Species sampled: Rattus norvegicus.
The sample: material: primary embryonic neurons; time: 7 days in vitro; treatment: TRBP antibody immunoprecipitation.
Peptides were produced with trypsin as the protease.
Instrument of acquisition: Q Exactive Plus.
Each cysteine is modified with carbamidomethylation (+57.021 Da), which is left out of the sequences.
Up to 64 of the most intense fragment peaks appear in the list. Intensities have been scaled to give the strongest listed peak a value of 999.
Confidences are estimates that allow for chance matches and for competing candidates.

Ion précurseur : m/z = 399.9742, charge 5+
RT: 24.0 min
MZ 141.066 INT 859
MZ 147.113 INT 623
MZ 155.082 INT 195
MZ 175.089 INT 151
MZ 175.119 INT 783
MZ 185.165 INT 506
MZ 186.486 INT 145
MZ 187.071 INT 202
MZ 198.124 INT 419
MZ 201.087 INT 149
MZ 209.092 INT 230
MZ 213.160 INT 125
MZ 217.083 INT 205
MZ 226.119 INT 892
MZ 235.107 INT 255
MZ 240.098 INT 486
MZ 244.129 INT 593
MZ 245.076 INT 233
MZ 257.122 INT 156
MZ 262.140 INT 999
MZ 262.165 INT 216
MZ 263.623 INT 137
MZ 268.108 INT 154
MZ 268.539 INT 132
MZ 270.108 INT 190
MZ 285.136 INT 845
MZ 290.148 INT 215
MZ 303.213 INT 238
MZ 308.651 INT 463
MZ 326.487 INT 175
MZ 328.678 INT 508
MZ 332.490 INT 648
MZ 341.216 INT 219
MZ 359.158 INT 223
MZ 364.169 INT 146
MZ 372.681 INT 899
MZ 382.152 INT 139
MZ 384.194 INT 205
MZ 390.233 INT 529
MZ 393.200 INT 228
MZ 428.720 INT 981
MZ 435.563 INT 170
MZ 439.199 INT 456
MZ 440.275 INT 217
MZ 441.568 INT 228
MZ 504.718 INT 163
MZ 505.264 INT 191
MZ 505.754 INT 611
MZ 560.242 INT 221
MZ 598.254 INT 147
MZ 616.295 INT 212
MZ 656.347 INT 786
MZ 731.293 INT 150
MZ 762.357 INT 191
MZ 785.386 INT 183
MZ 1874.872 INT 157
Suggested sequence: MADFHKEEMDEQDKDK
Confidence: fairly high, 90%
PTMs: none | Theoretical neutral mass: 1994.8350 Da | Precursor mass error: -0.2 ppm | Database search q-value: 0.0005 | Precursor neutral mass: 1994.835 Da | Order not fixed by the main ion series: M1-E8, E11-Q12
What each peak is: [(262.140, "y2"), (372.681, "y6-H2O++"), (147.113, "y1"), (244.129, "y2-H2O"), (390.233, "y3"), (308.651, "y5-NH3++"), (439.199, "y7++"), (359.158, "DKD internal"), (560.242, "b9++"), (616.295, "y5-NH3"), (762.357, "y6"), (505.264, "y4"), (504.718, "y8++"), (175.089, "a2")]